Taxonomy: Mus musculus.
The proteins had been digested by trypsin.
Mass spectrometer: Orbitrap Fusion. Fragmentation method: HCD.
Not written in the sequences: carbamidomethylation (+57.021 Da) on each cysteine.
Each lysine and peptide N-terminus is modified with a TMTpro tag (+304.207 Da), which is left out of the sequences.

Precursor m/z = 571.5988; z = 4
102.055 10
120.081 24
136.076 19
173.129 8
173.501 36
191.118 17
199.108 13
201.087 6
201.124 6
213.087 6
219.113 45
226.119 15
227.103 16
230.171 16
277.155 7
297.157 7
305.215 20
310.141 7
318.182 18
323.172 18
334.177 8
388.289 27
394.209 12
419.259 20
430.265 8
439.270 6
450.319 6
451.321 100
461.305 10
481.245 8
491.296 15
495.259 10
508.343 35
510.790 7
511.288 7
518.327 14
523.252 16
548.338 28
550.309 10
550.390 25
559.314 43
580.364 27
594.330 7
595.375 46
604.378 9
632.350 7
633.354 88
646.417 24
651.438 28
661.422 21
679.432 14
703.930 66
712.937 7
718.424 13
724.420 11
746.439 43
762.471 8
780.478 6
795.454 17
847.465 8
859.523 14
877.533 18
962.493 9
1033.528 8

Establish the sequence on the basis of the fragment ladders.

Taking the precursor at m/z 571.5988 with its charge of 4+, we get a neutral mass of 2282.366 Da.

y ions, from the C-terminus, starting at water plus a proton (19.018):
y1 451.321: +432.303 = K(+304.21)
y2 550.390: +99.069 = V
y3 651.438: +101.048 = T
y4 780.478: +129.040 = E
y5 877.533: +97.055 = P
From the last y ion to the whole peptide (MH+): 1405.84 = residues left unassigned

With a proton (1.007) as the starting point, the b ladder from the N-terminus reads:
b1 419.259: +418.252 = N with the terminal +304.21
b2 518.327: +99.068 = V
b3 633.354: +115.027 = D
b4 746.439: +113.085 = L/I
b5 859.523: +113.084 = L/I

Given the precursor mass, the b ion at 859.523 and the y ion at 877.533 break bonds that are 547.32 apart: perhaps D + K(+304.21) (order unknown)

Reading, N- to C-terminus: NVDLL{547.32}PETVK (unresolved stretches are given as masses). Any L could be I.

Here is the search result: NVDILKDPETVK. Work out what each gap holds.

K[TMTpro]D accounts for the 547.32 gap (calc. 547.329).
The peptide's calculated mass is 2282.367 Da.

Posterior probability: 0.99
Explained peaks: 102.06 -> imm E | 305.22 -> tag ion | 419.26 -> b1+ | 430.27 -> y5-H2O++ | 439.27 -> y5++ | 451.32 -> y1+ | 518.33 -> b2+ | 550.39 -> y2+ | 633.35 -> b3+ | 646.42 -> b6++ | 651.44 -> y3+ | 661.42 -> internal-LKD | 703.93 -> b7++ | 712.94 -> y7++ | 746.44 -> b4+ | 762.47 -> y4-H2O+ | 780.48 -> y4+ | 859.52 -> b5+ | 877.53 -> y5+